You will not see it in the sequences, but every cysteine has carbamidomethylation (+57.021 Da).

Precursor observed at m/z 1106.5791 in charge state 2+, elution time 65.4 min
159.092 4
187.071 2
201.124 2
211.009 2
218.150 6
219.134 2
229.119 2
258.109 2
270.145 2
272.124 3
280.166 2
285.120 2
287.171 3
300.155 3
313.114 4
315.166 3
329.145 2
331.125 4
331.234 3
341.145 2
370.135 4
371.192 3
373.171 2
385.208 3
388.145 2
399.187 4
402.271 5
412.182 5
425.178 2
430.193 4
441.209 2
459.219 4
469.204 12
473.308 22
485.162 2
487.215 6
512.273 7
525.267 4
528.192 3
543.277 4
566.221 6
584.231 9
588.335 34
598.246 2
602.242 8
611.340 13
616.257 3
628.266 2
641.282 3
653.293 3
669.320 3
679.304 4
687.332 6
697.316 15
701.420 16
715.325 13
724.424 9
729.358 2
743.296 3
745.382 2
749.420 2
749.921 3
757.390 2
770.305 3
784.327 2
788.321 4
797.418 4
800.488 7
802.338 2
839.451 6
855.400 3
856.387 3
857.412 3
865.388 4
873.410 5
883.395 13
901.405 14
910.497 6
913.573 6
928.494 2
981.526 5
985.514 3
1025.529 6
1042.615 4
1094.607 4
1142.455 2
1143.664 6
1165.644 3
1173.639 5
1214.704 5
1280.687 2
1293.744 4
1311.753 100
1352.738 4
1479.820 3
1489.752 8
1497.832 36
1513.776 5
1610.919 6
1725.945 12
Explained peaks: 218.150 = y2+ +AK; 331.234 = y3+ +I; 402.271 = y4+ +A; 473.308 = y5+ +A; 588.335 = y6+ +N(deam); 701.420 = y7+ +I; 800.488 = y8+ +V; 913.573 = y9+ +L; 1042.615 = y10+ +E; 1143.664 = y11+ +T; 1214.704 = y12+ +A; 1311.753 = y13+ +P; 1497.832 = y14+ +W; 749.420 = y14++; 1610.919 = y15+ +I; 1725.945 = y16+ +D; 331.125 = b4+; 388.145 = b5+ +G; 487.215 = b6+ +V; 602.242 = b7+ +D; 715.325 = b8+ +I; 901.405 = b9+ +W; 201.124 = y2-NH3+; 1293.744 = y13-H2O+; 1479.820 = y14-H2O+; 313.114 = b4-H2O+; 370.135 = b5-H2O+; 469.204 = b6-H2O+; 584.231 = b7-H2O+; 697.316 = b8-H2O+; 883.395 = b9-H2O+; 459.219 = a6+; 687.332 = a8+; 873.410 = a9+; 187.071 = int. N(deam)A; 229.119 = int. DI; 258.109 = int. N(deam)AA; 270.145 = int. PAT; 272.124 = int. GVD; 300.155 = int. IN(deam)A; 315.166 = int. GTGV; 371.192 = int. IN(deam)AA; 373.171 = int. TGVD; 385.208 = int. GVDI; 399.187 = int. PATE; 512.273 = int. PATEL; 611.340 = int. PATELV; 159.092 = imm W; 749.921 = y14++ 13C
Best match: GDGTGVDIWPATELVIN(deam)AAIAK
Confidence in the match: 99%
Alternatives: n/a
Calculated mass: 2211.1423 Da | Precursor error: +0.6 ppm | Bonds covered: 17 of 21 | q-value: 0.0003 | Protein: Isocitrate dehydrogenase [NADP] (icd, P80046) | Residues: 34-55 | Precursor neutral mass: 2211.144 Da | Stretches of unproven order: G1-T4, A21-K22

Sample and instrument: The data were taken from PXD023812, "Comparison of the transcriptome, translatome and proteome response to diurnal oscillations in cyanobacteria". Sampled organism(s): Synechocystis sp. PCC 6803 substr. GT-I. Experimental condition: strain: PCC 6803 substrain GT-I; material: cells; medium: BG-11; setting: turbidostat photobioreactor, artificial day-night light regime, 7% CO2. Protease for the digest: trypsin. Mass spectrometer Q Exactive HF, fragmentation HCD.